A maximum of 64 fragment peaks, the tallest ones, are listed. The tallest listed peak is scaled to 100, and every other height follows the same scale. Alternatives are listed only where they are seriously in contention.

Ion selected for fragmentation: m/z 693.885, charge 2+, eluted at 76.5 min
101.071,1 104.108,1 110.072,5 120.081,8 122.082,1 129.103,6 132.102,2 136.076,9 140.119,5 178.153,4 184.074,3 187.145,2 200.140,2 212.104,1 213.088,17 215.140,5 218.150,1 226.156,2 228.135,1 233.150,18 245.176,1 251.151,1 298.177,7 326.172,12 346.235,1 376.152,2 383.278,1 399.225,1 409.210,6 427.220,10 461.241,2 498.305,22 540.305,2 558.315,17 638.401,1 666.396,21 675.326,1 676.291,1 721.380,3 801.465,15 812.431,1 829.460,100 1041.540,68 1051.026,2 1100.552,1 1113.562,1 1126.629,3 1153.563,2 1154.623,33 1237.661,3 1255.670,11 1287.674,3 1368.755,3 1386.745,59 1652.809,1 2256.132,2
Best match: RILDPAYPDITL 99%
Mods: none
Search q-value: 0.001
Protein: Ubiquitin conjugation factor E4 B (UBE4B, O95155)
Location: 856-867
Protein's organism: Homo sapiens
Observed mass: 1385.755 Da
Residues the ladder does not order: R1-L3, P5-A6, P8-D9
Explained peaks:
101.071,1[?] 104.108,1[?] 110.072,5[?] 120.081,8[?] 122.082,1[?] 129.103,6[?] 132.102,2[y1] 136.076,9[Y immonium] 140.119,5[?] 178.153,4[?] 184.074,3[?] 187.145,2[?] 200.140,2[?] 212.104,1[?] 213.088,17[DP internal] 215.140,5[y2-H2O] 218.150,1[?] 226.156,2[?] 228.135,1[?] 233.150,18[y2] 245.176,1[?] 251.151,1[?] 298.177,7[?] 326.172,12[LDP internal] 346.235,1[y3] 376.152,2[YPD internal] 383.278,1[b3] 399.225,1[?] 409.210,6[?] 427.220,10[PDIT internal] 461.241,2[?] 498.305,22[b4] 540.305,2[y5-H2O] 558.315,17[y5] 638.401,1[a6] 666.396,21[b6] 675.326,1[?] 676.291,1[?] 721.380,3[y6] 801.465,15[a7] 812.431,1[b7-NH3] 829.460,100[b7] 1041.540,68[b9] 1051.026,2[?] 1100.552,1[?] 1113.562,1[?] 1126.629,3[a10] 1153.563,2[?] 1154.623,33[b10] 1237.661,3[b11-H2O] 1255.670,11[b11] 1287.674,3[?] 1368.755,3[?] 1386.745,59[?] 1652.809,1[?] 2256.132,2[?]

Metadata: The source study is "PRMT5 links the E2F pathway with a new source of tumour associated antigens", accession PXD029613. Source organism: Homo sapiens. Sample conditions: strain: HCT116; material: colon cancer cells. Protease treatment was omitted before the peptides were measured. Mass spectrometer: Orbitrap Fusion Lumos.